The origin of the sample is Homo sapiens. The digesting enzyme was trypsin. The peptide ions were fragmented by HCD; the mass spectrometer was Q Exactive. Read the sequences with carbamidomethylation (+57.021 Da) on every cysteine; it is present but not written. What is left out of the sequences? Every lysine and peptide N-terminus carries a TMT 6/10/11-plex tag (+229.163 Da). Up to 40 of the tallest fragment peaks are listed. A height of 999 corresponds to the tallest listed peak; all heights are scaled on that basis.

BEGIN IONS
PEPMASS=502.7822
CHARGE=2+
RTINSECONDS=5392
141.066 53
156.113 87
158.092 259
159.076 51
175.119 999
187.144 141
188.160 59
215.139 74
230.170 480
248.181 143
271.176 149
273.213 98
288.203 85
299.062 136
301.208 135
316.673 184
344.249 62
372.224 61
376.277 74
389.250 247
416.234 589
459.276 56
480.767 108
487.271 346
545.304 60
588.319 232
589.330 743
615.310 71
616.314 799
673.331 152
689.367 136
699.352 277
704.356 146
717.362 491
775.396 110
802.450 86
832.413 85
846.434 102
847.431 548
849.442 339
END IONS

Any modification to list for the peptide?
Nope.

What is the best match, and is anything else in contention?
ADAETLR
Posterior probability: 0.99

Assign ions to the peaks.
175.119 → y1
288.203 → y2
389.250 → y3
589.330 → y5
704.356 → y6
301.208 → b1
416.234 → b2
487.271 → b3
616.314 → b4
717.362 → b5
158.092 → y1-NH3
271.176 → y2-NH3
372.224 → y3-NH3
699.352 → b5-H2O
273.213 → a1
459.276 → a3
588.319 → a4
689.367 → a5
187.144 → internal TL-CO
215.139 → internal TL
230.170 → intact tag

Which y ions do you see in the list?
y1, y2, y3, y5 and y6.